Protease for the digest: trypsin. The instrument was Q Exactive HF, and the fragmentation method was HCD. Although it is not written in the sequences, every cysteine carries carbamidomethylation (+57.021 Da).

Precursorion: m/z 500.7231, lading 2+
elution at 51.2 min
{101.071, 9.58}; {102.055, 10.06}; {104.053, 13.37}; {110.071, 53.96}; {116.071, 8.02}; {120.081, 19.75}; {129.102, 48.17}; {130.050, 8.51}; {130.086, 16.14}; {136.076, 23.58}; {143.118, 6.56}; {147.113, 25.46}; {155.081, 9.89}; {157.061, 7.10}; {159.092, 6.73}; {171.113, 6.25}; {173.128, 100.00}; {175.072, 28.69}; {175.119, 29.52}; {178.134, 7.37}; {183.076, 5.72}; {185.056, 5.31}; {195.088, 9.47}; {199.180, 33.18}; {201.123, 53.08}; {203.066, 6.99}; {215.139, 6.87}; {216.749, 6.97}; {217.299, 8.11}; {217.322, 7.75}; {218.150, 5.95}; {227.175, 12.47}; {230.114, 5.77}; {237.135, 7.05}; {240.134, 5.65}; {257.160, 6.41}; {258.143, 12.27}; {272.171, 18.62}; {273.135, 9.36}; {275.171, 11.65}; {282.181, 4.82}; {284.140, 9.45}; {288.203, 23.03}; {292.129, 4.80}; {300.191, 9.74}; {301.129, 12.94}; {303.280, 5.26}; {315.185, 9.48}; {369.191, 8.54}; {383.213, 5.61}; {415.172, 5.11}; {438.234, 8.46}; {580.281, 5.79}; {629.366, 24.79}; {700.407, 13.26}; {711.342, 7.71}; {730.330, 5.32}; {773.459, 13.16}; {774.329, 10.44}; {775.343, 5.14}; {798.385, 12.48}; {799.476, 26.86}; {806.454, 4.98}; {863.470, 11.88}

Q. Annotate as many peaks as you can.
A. y1 147.11, y2 275.17, y3 438.23, y5 711.34, y6 798.39, b2 203.07, y1-H2O 129.10, y1-NH3 130.09, y2-H2O 257.16, y2-NH3 258.14, b2-H2O 185.06, a2 175.07, imm. Q 101.07, imm. Y 136.08, imm. W 159.09

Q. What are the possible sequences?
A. DSSSWYQK
Match confidence: 0.99

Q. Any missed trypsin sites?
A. Count: 0.